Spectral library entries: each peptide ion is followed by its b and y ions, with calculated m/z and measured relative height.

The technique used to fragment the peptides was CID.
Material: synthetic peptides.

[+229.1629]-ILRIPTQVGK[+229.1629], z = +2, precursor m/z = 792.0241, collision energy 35
343.254   18 <b1>
376.276   18 <y1>
429.766   1 <y6++>
433.297   34 <y2>
456.338   12 <b2>
462.316   1 <b6++>
526.345   6 <b7++>
532.366   20 <y3>
564.359   5 <y8++>
575.879   4 <b8++>
604.390   4 <b9++>
612.439   44 <b3>
620.901   10 <y9++>
660.424   7 <y4>
725.523   25 <b4>
761.472   28 <y5>
822.576   1 <b5>
858.525   100 <y6>
923.624   4 <b6>
971.609   42 <y7>
1051.682   10 <b7>
1127.710   9 <y8>
1150.751   21 <b8>
1207.772   15 <b9>
1240.794   15 <y9>

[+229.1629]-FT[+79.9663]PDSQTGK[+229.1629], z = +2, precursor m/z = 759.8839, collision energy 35
376.276   2 <y1>
377.239   3 <b1>
433.297   2 <y2>
534.345   3 <y3>
558.253   17 <b2>
662.403   2 <y4>
749.435   14 <y5>
770.332   7 <b4>
961.515   100 <y7>

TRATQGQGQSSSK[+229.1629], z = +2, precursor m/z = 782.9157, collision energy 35
258.156   7 <b2>
376.276   18 <y1>
411.730   5 <y6++>
463.308   42 <y2>
464.733   7 <b9++>
550.340   46 <y3>
558.299   7 <b5>
568.299   5 <y9++>
615.321   12 <b6>
618.823   5 <y10++>
637.372   81 <y4>
654.341   14 <y11++>
732.392   25 <y12++>
743.379   33 <b7>
765.430   81 <y5>
800.401   14 <b8>
822.452   72 <y6>
928.460   14 <b9>
950.510   14 <y7>
1007.532   100 <y8>
1015.492   9 <b10>
1135.590   23 <y9>
1189.556   19 <b12>
1236.638   7 <y10>
1307.675   37 <y11>

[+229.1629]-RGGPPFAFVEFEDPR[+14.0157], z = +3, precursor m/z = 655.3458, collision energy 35
286.187   31 <y2>
530.257   2 <y4>
579.835   2 <b9++>
635.809   1 <y10++>
644.356   3 <b10++>
782.411   2 <b12++>
839.925   100 <b13++>
905.436   2 <y7>

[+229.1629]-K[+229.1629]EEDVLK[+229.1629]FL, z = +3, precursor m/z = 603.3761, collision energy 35
294.218   4 <b1++>
358.739   16 <b2++>
423.260   20 <b3++>
424.794   2 <y5++>
480.774   100 <b4++>
530.308   28 <b5++>
587.428   26 <b1>
636.428   15 <y3>
716.471   1 <b2>
749.512   14 <y4>
765.479   6 <b7++>
845.513   2 <b3>
848.581   37 <y5>
960.540   4 <b4>
963.608   6 <y6>
1059.609   2 <b5>
1092.650   3 <y7>
1172.693   2 <b6>

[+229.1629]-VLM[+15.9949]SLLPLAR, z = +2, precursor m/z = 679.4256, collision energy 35
246.156   2 <y2>
329.239   65 <b1>
359.240   2 <y3>
442.323   45 <b2>
456.293   59 <y4>
569.377   19 <y5>
589.358   16 <b3>
682.461   3 <y6>
769.493   36 <y7>
789.474   31 <b5>
902.558   100 <b6>
916.528   27 <y8>
1029.613   57 <y9>
1112.695   8 <b8>
1183.732   22 <b9>

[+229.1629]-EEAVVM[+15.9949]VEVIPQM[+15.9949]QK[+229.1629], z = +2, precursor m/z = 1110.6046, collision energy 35
359.213   2 <b1>
376.276   3 <y1>
488.255   9 <b2>
504.334   2 <y2>
559.292   14 <b3>
651.370   3 <y3>
658.361   26 <b4>
658.876   3 <y9++>
757.429   27 <b5>
876.481   100 <y5>
904.465   14 <b6>
989.565   22 <y6>
1003.533   20 <b7>
1088.634   11 <y7>
1132.576   14 <b8>
1217.676   15 <y8>
1231.644   37 <b9>
1316.745   11 <y9>
1344.728   70 <b10>
1463.780   9 <y10>
1562.848   7 <y11>
1661.917   2 <y12>
1732.954   1 <y13>
1844.934   1 <b14>

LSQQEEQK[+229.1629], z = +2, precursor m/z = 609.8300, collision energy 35
201.123   2 <b2>
329.182   5 <b3>
376.276   100 <y1>
381.713   2 <y4++>
445.743   7 <y5++>
457.241   20 <b4>
504.334   80 <y2>
509.772   66 <y6++>
553.288   21 <y7++>
586.283   35 <b5>
633.377   84 <y3>
715.326   22 <b6>
762.419   65 <y4>
843.384   35 <b7>
890.478   49 <y5>
1018.537   3 <y6>

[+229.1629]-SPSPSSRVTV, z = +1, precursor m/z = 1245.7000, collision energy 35
474.303   6 <y4>
501.287   21 <b3>
561.336   8 <y5>
648.367   2 <y6>
685.372   13 <b5>
745.420   34 <y7>
772.404   8 <b6>
832.452   7 <y8>
928.505   100 <b7>
929.505   83 <y9>
1027.573   26 <b8>
1128.621   64 <b9>

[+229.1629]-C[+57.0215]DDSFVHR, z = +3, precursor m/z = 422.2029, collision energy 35
156.593   17 <y2++>
175.119   38 <y1>
206.127   5 <y3++>
279.661   6 <y4++>
312.178   100 <y2>
380.690   3 <y6++>
390.201   9 <b1>
411.246   56 <y3>
438.204   41 <y7++>
505.228   1 <b2>
545.745   40 <b7++>
558.315   31 <y4>
707.287   5 <b4>
854.355   3 <b5>
953.424   5 <b6>

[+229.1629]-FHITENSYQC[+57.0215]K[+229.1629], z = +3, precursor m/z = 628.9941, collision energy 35
188.642   1 <y1++>
268.657   2 <y2++>
314.194   4 <b3++>
332.686   10 <y3++>
364.718   8 <b4++>
376.276   41 <y1>
377.239   9 <b1>
414.218   12 <y4++>
429.240   14 <b5++>
457.734   4 <y5++>
486.261   50 <b6++>
514.298   31 <b2>
529.777   57 <b7++>
536.306   100 <y2>
579.277   4 <y7++>
611.309   43 <b8++>
664.365   98 <y3>
675.338   92 <b9++>
686.342   3 <y9++>
728.429   11 <b4>
754.872   5 <y10++>
755.353   35 <b10++>
827.428   43 <y4>
857.472   19 <b5>
914.460   14 <y5>
971.515   10 <b6>
1028.503   6 <y6>
1058.547   9 <b7>
1157.546   2 <y7>
1221.610   5 <b8>
1258.594   1 <y8>

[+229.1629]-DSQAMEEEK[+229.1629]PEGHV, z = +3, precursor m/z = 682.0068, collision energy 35
255.145   2 <y2>
312.167   3 <y3>
345.197   2 <b1>
441.209   1 <y4>
448.264   4 <y6++>
512.785   4 <y7++>
538.262   24 <y5>
560.288   5 <b3>
577.306   5 <y8++>
631.325   36 <b4>
641.827   7 <y9++>
707.348   3 <y10++>
742.866   2 <y11++>
753.879   100 <b9++>
762.365   6 <b5>
802.406   8 <b10++>
850.412   4 <y13++>
866.927   18 <b11++>
891.408   5 <b6>
895.520   34 <y6>
1020.451   4 <b7>
1024.562   1 <y7>
1149.493   5 <b8>
1153.605   1 <y8>

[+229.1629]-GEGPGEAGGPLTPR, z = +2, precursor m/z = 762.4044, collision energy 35
272.172   14 <y2>
287.192   14 <b1>
373.219   6 <y3>
416.234   77 <b2>
473.256   33 <b3>
486.303   1 <y4>
526.280   1 <y11++>
570.308   4 <b4>
583.356   13 <y5>
619.312   1 <y13++>
627.330   29 <b5>
640.378   13 <y6>
697.399   26 <y7>
756.373   33 <b6>
768.436   63 <y8>
827.410   29 <b7>
884.431   21 <b8>
897.479   8 <y9>
941.453   55 <b9>
954.500   7 <y10>
1038.505   2 <b10>
1051.553   40 <y11>
1108.575   100 <y12>
1151.589   24 <b11>
1237.617   10 <y13>
1252.637   33 <b12>
1349.690   8 <b13>